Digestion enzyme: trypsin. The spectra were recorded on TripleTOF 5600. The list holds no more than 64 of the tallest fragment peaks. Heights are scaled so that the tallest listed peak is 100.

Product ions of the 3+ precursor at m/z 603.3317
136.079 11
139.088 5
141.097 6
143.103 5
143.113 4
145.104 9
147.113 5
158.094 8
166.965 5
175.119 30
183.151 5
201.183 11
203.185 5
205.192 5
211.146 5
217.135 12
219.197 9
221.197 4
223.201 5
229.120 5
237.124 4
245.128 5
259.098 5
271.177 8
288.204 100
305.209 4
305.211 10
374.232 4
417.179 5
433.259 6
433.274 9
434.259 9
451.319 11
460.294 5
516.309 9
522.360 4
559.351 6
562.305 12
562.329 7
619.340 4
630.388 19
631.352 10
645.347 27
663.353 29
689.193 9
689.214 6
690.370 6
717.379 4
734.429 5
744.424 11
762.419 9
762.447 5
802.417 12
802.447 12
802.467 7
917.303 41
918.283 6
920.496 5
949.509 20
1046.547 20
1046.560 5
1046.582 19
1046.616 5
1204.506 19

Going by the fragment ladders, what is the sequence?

With a charge of 3+, the precursor at m/z 603.3317 amounts to 1806.973 Da as a neutral molecule.

y series, read from the C-terminus, beginning at water plus a proton (19.018):
y1 175.119: +156.101 = R
y(n) 460.294: +285.175 = a gap of unknown composition
y(n) 559.351: +99.057 = V
y(n) 630.388: +71.037 = A
y(n) 802.447: +172.059 = a gap that may be D + G (this step gives no order)
y(n) 949.509: +147.062 = F
y(n) 1046.560: +97.051 = P
End of the y ladder to MH+: 761.42 = a gap of unknown composition

Series: b; read from: N-terminus; start: a proton (1.007):
b1 433.274: +432.267 = Q with the terminal +304.21
b2 562.305: +129.031 = E
b3 663.353: +101.048 = T
b4 762.419: +99.066 = V

Partial sequence: (itraq8)-QETVPF(172.059 Da)AV(285.175 Da)R.

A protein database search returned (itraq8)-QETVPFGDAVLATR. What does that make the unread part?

Gap 172.059 -> GD (172.048)
Gap 285.175 -> LAT (285.169)
Total: 1806.978 Da calculated, 1806.973 Da from the precursor.

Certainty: near certain
Peak assignments: 175.119 y1, 460.294 y4, 559.351 y5, 630.388 y6, 802.447 y8, 949.509 y9, 1046.560 y10, 433.274 b1, 562.305 b2, 663.353 b3, 762.419 b4, 158.094 y1-NH3, 271.177 y5-H2O++, 645.347 b3-H2O, 744.424 b4-H2O, 1046.547 b7-NH3, 734.429 a4, 417.179 internal PFGD, 305.211 intact tag